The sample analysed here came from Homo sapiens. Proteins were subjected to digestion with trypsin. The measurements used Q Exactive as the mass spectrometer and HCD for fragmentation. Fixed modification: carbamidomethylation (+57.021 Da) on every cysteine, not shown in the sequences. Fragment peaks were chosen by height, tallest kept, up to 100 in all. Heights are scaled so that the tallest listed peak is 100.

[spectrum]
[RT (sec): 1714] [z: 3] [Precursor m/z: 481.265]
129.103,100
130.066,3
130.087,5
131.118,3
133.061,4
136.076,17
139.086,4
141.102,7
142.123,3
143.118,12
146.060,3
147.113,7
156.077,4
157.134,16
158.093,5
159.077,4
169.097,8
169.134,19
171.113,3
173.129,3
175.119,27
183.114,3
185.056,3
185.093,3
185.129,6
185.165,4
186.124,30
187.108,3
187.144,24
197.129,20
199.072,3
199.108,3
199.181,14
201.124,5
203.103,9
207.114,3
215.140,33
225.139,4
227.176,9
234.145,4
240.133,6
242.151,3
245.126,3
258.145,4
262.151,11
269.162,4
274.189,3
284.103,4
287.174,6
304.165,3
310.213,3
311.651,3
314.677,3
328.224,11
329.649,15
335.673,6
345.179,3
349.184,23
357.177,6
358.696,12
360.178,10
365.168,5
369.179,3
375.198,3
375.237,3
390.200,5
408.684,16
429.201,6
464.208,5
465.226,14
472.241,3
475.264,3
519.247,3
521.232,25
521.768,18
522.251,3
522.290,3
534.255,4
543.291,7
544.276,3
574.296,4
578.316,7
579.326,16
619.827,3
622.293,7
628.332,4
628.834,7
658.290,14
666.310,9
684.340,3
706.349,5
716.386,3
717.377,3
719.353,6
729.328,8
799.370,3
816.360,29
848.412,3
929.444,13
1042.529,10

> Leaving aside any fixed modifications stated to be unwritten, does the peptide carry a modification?
Yes, specifically deamidation on N11.

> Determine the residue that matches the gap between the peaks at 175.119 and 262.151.
A residue mass of 87.032, that of serine (S), matches the observed gap of 87.032.

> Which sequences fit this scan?
GKTILISAHGN(deam)SSR, probability 0.99

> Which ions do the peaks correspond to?
ion	m/z
y1	175.119
y2	262.151
y3	349.184
y4	464.208
y5	521.232
y6	658.290
y6^2	329.649
y7	729.328
y7^2	365.168
y8	816.360
y8^2	408.684
y9	929.444
y9^2	465.226
y10	1042.529
y10^2	521.768
y11^2	578.316
y12^2	628.834
b2	186.124
b3	287.174
y1-NH3	158.093
y2-NH3	245.126
y12-H2O^2	619.827
b2-NH3	169.097
b3-H2O	269.162
precursor-H2O^3	475.264
internal TIL-H2O	310.213
internal TIL	328.224

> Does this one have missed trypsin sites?
No cut occurred after K2, so the count is 1.

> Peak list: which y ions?
y1, y2, y3, y4, y5, y6, y7, y8, y9, y10, y11 and y12.